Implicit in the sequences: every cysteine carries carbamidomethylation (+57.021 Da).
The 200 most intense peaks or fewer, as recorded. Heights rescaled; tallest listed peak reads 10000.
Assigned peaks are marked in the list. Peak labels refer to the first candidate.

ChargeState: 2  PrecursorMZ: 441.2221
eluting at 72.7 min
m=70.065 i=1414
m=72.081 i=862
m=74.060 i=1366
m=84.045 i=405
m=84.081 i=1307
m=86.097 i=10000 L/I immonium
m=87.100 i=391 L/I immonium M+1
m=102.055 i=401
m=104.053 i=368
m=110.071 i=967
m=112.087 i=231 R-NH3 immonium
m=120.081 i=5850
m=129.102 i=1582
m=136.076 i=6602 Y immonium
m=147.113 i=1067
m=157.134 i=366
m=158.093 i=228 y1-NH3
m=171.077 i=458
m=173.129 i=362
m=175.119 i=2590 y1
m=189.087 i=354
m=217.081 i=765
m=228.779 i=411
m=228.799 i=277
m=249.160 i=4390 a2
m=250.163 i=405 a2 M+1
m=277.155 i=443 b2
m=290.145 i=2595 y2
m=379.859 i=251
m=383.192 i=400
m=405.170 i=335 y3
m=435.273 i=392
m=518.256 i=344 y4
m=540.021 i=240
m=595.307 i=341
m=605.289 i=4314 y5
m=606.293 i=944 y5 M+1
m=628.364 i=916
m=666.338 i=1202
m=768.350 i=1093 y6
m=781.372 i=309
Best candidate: LYSIDDR
Chance of being right: 99%
Modified residues: none
Theoretical neutral mass: 880.4290 Da
Precursor mass error: +0.7 ppm
Bonds covered: 6 of 6
Neutral mass: 880.430 Da
Order not shown by the fragments: none

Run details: Material from Caenorhabditis elegans was analysed. Conditions of this sample: material: whole animals, neuronal proteins labelled by TurboID; genotype: pkc-1(nj3) loss of function; pan-neuronal TurboID; time: young adult; extract: streptavidin-enriched proteins, total peptides. enzyme=trypsin. Precursors were fragmented using HCD; instrument: Q Exactive HF.